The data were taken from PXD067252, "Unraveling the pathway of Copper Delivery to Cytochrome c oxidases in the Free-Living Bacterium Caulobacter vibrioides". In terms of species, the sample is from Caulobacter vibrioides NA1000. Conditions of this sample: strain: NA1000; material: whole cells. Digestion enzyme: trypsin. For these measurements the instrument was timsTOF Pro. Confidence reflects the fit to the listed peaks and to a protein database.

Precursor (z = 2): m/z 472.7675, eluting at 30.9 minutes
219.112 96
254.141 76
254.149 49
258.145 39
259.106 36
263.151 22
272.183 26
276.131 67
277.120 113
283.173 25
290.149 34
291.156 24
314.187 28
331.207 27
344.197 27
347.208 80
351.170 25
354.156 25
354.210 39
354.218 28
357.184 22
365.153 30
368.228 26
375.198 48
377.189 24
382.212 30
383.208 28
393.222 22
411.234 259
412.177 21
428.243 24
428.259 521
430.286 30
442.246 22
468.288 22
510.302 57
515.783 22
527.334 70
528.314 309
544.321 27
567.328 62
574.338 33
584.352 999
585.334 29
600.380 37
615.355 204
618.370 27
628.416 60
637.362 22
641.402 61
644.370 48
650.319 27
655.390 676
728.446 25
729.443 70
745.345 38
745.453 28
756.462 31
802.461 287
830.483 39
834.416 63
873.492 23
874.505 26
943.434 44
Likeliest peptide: AAFAGVPGVR
Estimated confidence: secure, 99%
Precursor error: -3.7 ppm
Bond coverage: 7 of 9
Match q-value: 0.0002
Fragment matches:
219.112 96 internal-AF
254.141 76 n/a
254.149 49 internal-GVP
258.145 39 n/a
259.106 36 n/a
263.151 22 n/a
272.183 26 n/a
276.131 67 n/a
277.120 113 n/a
283.173 25 n/a
290.149 34 b3
291.156 24 n/a
314.187 28 y3-NH3
331.207 27 y3
344.197 27 n/a
347.208 80 n/a
351.170 25 n/a
354.156 25 n/a
354.210 39 n/a
354.218 28 n/a
357.184 22 n/a
365.153 30 n/a
368.228 26 n/a
375.198 48 n/a
377.189 24 n/a
382.212 30 n/a
383.208 28 n/a
393.222 22 y8-NH3(2+)
411.234 259 y4-NH3
412.177 21 n/a
428.243 24 n/a
428.259 521 y4
430.286 30 n/a
442.246 22 n/a
468.288 22 n/a
510.302 57 y5-NH3
515.783 22 n/a
527.334 70 y5
528.314 309 n/a
544.321 27 n/a
567.328 62 y6-NH3
574.338 33 n/a
584.352 999 y6
585.334 29 n/a
600.380 37 n/a
615.355 204 n/a
618.370 27 n/a
628.416 60 n/a
637.362 22 n/a
641.402 61 n/a
644.370 48 n/a
650.319 27 n/a
655.390 676 y7
728.446 25 n/a
729.443 70 n/a
745.345 38 n/a
745.453 28 n/a
756.462 31 n/a
802.461 287 y8
830.483 39 n/a
834.416 63 n/a
873.492 23 y9
874.505 26 n/a
943.434 44 n/a